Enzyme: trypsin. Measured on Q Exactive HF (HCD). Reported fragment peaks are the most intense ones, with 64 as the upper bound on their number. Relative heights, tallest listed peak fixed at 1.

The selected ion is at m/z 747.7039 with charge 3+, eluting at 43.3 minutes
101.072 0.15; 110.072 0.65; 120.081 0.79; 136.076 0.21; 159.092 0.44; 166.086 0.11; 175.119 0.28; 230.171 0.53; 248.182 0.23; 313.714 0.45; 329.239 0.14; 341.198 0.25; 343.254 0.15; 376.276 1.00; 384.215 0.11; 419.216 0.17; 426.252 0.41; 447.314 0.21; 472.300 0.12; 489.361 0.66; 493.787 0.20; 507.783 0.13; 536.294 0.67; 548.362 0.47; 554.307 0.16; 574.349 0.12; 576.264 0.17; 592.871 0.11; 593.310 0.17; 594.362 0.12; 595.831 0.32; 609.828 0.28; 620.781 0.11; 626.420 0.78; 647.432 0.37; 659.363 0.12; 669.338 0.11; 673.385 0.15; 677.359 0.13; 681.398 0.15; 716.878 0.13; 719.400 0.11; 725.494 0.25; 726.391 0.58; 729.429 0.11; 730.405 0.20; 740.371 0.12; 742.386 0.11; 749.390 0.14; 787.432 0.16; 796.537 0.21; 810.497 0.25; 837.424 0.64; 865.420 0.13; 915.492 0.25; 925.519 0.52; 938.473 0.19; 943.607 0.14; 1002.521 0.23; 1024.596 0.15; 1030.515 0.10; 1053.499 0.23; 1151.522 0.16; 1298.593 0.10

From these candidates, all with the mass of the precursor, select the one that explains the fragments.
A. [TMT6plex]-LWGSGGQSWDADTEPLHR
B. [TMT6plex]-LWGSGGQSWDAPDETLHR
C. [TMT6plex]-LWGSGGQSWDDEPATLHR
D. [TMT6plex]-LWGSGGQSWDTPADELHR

It is D, [TMT6plex]-LWGSGGQSWDTPADELHR.

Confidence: very high, 99%
Peaks accounted for: immonium Q = 101.07, immonium H = 110.07, immonium W = 159.09, y1 = 175.12, whole tag = 230.17, b1 = 343.25, y7^2 = 419.22, y4-H2O = 536.29, y4 = 554.31, y5 = 669.34, b4 = 673.39, b5 = 730.41, y6 = 740.37, b6 = 787.43, y7 = 837.42, b7 = 915.49, y8 = 938.47, b8 = 1002.52, y9 = 1053.50
Probably mixed in: [TMT6plex]-VSM[Oxidation]SSQNDGFFAVHLK[TMT6plex], charge 3, m/z 747.73; its peaks: y1 = 376.28, y2 = 489.36, y3 = 626.42, y4 = 725.49, b9 = 1151.52, b10 = 1298.59